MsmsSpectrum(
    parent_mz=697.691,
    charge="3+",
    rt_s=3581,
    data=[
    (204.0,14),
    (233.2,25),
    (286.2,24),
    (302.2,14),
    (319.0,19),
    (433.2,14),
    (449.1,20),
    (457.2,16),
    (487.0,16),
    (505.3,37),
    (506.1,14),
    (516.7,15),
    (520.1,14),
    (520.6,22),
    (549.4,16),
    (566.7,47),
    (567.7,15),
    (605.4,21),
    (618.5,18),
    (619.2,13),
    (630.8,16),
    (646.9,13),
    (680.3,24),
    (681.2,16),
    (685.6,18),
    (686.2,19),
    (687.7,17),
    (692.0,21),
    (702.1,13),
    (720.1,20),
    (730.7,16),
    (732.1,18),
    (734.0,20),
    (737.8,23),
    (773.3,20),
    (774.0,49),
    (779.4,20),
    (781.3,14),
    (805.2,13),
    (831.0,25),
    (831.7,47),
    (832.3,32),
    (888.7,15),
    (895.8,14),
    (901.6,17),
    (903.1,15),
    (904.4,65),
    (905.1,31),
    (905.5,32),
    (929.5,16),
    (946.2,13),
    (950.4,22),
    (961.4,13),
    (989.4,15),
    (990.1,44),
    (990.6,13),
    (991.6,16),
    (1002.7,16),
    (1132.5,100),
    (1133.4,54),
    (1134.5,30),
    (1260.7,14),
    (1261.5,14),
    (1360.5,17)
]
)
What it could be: {"LGIFDADVKPSGDSALSVDGK": "99%"}
Mods: none
Chemical formula: C91H147N23O33
Monoisotopic mass: 2090.0532 Da
Intensity explained: 40%
Bonds covered: 13 of 20
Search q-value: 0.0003
Termini: one end was not made by the enzyme
Residues whose order the peaks leave open: A6-D7, P10-S14, S17-V18, G20-K21
Ions assigned:
y2: 204.0
y3-NH3: 302.2
y3: 319.0
y5: 505.3
y5 iso1: 506.1
y12++: 566.7
y6: 618.5
y13++: 630.8
y14++: 680.3
parent-H2O+++: 692.0
b14++: 702.1
y15++ or b15++: 737.8
y16++: 773.3
y17++: 831.0
y18++: 904.4
y19++: 961.4
y20++: 989.4
y12: 1132.5
y12 iso1: 1133.4
y13: 1260.7
y13 iso1: 1261.5

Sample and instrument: Derived from Arabidopsis thaliana. Recorded for this sample: genotype: DCS5 overexpression (YFP tag); treatment: immunoprecipitation bait DCS5 (YFP tag). Enzyme used for proteolysis: trypsin. Tandem mass spectra were obtained on Orbitrap Fusion by means of HCD fragmentation. Expect fragment mass errors of up to 0.5 m/z.